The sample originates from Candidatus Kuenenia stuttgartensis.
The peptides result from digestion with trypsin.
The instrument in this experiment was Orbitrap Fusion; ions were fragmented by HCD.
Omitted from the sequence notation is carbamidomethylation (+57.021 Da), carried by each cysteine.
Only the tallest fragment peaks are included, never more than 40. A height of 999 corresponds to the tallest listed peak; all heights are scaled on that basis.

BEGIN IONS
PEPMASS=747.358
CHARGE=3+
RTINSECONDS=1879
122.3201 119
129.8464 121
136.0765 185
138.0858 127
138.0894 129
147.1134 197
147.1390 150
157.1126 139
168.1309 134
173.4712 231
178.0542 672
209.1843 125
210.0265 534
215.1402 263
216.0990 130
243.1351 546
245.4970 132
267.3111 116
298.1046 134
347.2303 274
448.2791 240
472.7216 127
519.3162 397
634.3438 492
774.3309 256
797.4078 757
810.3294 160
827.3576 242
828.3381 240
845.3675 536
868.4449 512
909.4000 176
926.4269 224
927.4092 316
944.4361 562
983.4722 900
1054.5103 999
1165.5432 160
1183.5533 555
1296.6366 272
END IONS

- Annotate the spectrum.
  1054.5103 -> y10, 983.4722 -> y9, 797.4078 -> y7, 944.4361 -> b9, 1183.5533 -> y11, 243.1351 -> int LE, 845.3675 -> b8, 868.4449 -> y8, 634.3438 -> y6, 519.3162 -> y5, 927.4092 -> b9-NH3, 347.2303 -> y3, 1296.6366 -> y12, 215.1402 -> int TL, 774.3309 -> b7, 827.3576 -> b8-H2O, 448.2791 -> y4, 828.3381 -> b8-NH3, 926.4269 -> b9-H2O, 147.1134 -> y1, 136.0765 -> immonium Y, 1165.5432 -> y11-H2O, 216.0990 -> b2

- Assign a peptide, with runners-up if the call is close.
  TNNDTLDAVLEADAYDATSIK
Estimated probability: 0.99
Competing matches: none close

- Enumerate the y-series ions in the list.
  y1, y3, y4, y5, y6, y7, y8, y9, y10, y11 and y12.

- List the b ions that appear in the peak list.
  b2, b7, b8 and b9.

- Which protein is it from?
  DNA gyrase subunit B (gyrB_2, A0A2C9CG64, Kuenenia stuttgartiensis), residues 2 to 22; the same sequence is also encoded elsewhere (other genes: 1).

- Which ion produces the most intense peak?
  For m/z 1054.5103, the assignment is y10: the last 10 residues (ADAYDATSIK), charge 1+.